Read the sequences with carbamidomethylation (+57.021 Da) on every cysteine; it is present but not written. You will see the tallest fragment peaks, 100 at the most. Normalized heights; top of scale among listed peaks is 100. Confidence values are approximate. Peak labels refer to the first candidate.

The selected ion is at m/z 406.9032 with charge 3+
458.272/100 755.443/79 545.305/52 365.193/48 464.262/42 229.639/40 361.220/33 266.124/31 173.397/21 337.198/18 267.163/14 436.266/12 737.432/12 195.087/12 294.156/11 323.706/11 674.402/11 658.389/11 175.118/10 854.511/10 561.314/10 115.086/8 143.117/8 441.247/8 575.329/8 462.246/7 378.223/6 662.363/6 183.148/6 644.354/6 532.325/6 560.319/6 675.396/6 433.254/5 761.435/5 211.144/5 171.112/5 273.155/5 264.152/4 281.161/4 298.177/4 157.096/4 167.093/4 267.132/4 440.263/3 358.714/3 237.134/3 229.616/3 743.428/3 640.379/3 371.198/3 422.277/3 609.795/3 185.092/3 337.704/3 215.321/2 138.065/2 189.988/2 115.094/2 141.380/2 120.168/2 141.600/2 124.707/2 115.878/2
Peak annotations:
175.12: y1 +R
361.22: y3 +SV
458.27: y4 +P
229.64: y4++
545.31: y5 +S
273.16: y5++
658.39: y6 +L
755.44: y7 +P
378.22: y7++
854.51: y8 +V
560.32: y11++ +AGH
171.11: b2 +VA
365.19: b4 +GH
464.26: b5 +V
561.31: b6 +P
281.16: b6++
674.40: b7 +L
337.70: b7++
761.44: b8 +S
440.26: y4-H2O
441.25: y4-NH3
264.15: y5-H2O++
640.38: y6-H2O
737.43: y7-H2O
743.43: b8-H2O
143.12: a2
337.20: a4
436.27: a5
157.10: int SP-CO
167.09: int GH-CO
183.15: int PL-CO
185.09: int SP
195.09: int GH
211.14: int PL
237.13: int HV
266.12: int AGH
294.16: int GHV
298.18: int PLS
Top candidate: VAGHVPLSPSVR (99%)
PTMs: none
Formula: C54H91N17O15
Monoisotopic mass: 1217.6881 Da
Protein: Penicillin-binding protein PbpB (pbpB1, A0A0D8FXR8)
Residues: 528-539
Species: Ferrimicrobium acidiphilum
Measured neutral mass: 1217.688 Da
Stretches of unproven order: G3-H4, S10-V11

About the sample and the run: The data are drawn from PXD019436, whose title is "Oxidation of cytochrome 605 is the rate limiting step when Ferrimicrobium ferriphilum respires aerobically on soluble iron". Source species: Ferrimicrobium acidiphilum DSM 19497. The sample: run type: fraction series; strain: DSM 19497; material: cells; fraction: basic reverse phase fraction 01. The sample was digested using trypsin. Mass spectrometer: Orbitrap Fusion. Fragmentation method: HCD.